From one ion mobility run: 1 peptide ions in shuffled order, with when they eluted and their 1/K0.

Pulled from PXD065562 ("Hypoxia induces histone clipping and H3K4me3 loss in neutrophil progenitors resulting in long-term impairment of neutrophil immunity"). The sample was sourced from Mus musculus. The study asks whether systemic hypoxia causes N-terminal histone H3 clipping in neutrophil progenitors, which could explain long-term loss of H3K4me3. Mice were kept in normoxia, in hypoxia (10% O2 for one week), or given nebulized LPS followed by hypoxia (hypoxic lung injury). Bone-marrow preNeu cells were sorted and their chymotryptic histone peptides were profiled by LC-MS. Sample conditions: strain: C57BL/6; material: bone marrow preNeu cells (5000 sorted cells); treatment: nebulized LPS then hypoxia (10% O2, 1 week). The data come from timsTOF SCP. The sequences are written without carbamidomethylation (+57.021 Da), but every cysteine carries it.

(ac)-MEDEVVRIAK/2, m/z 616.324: 21.0 min, 1/K0 0.981